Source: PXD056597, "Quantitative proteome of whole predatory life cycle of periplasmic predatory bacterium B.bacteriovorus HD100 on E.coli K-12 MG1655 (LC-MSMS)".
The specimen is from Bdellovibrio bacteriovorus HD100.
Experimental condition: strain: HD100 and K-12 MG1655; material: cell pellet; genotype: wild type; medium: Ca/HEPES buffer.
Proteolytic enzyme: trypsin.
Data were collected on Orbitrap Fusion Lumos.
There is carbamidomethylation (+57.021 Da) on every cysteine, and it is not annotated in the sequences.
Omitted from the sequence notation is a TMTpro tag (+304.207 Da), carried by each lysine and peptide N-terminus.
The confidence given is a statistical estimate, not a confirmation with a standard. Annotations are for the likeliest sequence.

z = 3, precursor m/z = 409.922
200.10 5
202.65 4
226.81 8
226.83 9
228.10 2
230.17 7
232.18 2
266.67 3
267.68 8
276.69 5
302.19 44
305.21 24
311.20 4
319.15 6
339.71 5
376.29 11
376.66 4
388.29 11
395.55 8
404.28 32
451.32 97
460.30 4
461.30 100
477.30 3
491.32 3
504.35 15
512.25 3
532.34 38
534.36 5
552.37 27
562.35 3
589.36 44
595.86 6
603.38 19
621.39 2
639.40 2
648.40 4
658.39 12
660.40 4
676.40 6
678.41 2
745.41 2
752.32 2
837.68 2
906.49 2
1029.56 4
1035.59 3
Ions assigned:
451.32	y1 +K
552.37	y2 +T
276.69	y2(2+)
639.40	y3 +S
404.28	b1 +V
461.30	b2 +G
532.34	b3 +A
589.36	b4 +G
676.40	b5 +S
534.36	y2-H2O
267.68	y2-H2O(2+)
621.39	y3-H2O
311.20	y3-H2O(2+)
678.41	y4-H2O
339.71	y4-H2O(2+)
658.39	b5-H2O
376.29	a1
504.35	a3
648.40	a5
305.21	intact tag
Top candidate: VGAGSTK
Estimated probability: 0.99
Matched intensity: 72% | Bonds covered: 6 of 6 | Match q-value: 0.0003 | Species: Bdellovibrio bacteriovorus | Neutral mass: 1226.744 Da